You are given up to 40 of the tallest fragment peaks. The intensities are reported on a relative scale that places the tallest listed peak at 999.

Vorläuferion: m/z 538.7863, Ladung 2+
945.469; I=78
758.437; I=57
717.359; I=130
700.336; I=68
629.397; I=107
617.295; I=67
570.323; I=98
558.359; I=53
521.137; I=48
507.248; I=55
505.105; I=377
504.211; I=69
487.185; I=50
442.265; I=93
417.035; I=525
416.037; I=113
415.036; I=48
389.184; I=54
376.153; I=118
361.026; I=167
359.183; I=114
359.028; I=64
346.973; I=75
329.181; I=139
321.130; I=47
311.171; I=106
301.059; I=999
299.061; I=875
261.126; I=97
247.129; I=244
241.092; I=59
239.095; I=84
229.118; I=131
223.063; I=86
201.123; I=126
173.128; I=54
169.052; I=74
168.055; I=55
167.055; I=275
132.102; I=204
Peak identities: y2 (247.129), y1 (132.102), b3 (329.181), y2-H2O (229.118), b6 (717.359), b2 (201.123), int. M(ox)LD (376.153), b3-H2O (311.171), b5 (570.323), b4 (442.265), b8 (945.469), int. QM(ox)LD (504.211), b6-NH3 (700.336), y5-H2O (617.295), y4 (507.248), a2 (173.128), int. LQM(ox) (389.184)
Assignment: LSQLQM(ox)LDL
Confidence: 0.99
Formula: C46H81N11O16S | Bond coverage: 7 of 8 | Termini: one end was not made by the enzyme | Residues whose order the peaks leave open: L1-S2

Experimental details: Biological source: Arabidopsis thaliana. Sample details: material: seedlings, MIK2-HA gel band; genotype: 35S::MIK2-HA overexpression; time: 2 weeks; medium: 1/2 MS plates; extract: anti-HA immunoprecipitation, in-gel trypsin digest. Enzyme: trypsin. MS/MS on Orbitrap Fusion Lumos, fragmentation by HCD.